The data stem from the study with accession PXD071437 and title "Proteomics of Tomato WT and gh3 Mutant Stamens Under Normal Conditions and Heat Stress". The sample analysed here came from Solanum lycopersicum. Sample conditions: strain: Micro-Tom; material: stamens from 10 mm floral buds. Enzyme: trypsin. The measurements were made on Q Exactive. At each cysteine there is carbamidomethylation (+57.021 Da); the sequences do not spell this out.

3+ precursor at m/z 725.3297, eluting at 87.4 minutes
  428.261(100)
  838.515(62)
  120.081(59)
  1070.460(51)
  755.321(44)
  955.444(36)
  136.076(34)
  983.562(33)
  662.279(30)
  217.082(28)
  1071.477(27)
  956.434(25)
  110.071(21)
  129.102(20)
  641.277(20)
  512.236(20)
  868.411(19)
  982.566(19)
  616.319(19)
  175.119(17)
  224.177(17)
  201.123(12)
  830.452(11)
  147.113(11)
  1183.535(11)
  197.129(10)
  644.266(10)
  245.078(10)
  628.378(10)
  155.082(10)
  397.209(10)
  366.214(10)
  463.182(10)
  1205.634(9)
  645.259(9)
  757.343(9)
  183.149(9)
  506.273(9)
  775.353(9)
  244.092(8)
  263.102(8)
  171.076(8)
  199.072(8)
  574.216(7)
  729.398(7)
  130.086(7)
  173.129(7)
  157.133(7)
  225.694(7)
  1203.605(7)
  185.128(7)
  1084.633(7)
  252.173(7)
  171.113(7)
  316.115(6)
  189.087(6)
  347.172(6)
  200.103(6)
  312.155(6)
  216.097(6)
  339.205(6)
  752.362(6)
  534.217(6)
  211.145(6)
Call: QAFDEAISELDSLNEDSYK
Match probability: 0.99
Modifications: none | Theoretical neutral mass: 2172.9699 Da | Matched intensity: 39% | Bonds covered: 11 of 18
Assignments: 120.081 -> immonium F | 129.102 -> y1-H2O+ | 130.086 -> y1-NH3+ | 136.076 -> immonium Y | 147.113 -> y1+ | 200.103 -> b2+ | 316.115 -> internal DEA | 347.172 -> b3+ | 397.209 -> y3+ | 463.182 -> internal AFDE | 512.236 -> y4+ | 574.216 -> b5-NH3+ | 641.277 -> y5+ | 644.266 -> b6-H2O+ | 662.279 -> b6+ | 755.321 -> y6+ | 868.411 -> y7+ | 955.444 -> y8+ | 1070.460 -> y9+